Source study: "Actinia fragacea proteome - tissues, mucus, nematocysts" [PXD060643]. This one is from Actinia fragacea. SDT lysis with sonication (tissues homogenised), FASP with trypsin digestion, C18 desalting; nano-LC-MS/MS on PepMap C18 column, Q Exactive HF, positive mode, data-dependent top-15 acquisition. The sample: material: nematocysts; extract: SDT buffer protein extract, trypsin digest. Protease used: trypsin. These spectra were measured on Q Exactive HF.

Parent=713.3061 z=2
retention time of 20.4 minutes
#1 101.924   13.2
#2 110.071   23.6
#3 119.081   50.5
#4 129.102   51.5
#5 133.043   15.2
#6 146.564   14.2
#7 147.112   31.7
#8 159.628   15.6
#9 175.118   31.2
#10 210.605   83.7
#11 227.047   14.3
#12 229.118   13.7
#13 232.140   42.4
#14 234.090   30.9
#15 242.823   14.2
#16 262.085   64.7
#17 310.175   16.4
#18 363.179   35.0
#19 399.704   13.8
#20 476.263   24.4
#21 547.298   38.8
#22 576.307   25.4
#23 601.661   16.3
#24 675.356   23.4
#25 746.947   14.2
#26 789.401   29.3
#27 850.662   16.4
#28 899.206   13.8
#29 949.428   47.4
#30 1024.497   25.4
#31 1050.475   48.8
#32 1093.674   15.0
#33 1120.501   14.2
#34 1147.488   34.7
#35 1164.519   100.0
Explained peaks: 175.118 -> y1 +R | 232.140 -> y2 +G | 363.179 -> y3 +M | 476.263 -> y4 +L | 547.298 -> y5 +A | 675.356 -> y6 +Q | 789.401 -> y7 +N | 949.428 -> y8 +C(+57.02) | 1050.475 -> y9 +T | 1164.519 -> y10 +N | 262.085 -> b2 +TC(+57.02) | 1147.488 -> y10-NH3 | 234.090 -> a2 | 133.043 -> immonium C(cam)
Best match: TC(+57.02)NTC(+57.02)NQALMGR, 99%
Mods: carbamidomethylation on C2 and carbamidomethylation on C5; Formula: C53H92N20O20S3; Bond coverage: 10 of 11; From protein: Uncharacterized protein LOC116296135 isoform X1 (LOC116296135, A0A6P8HX29); Protein positions: 123-134; Neutral mass: 1424.598 Da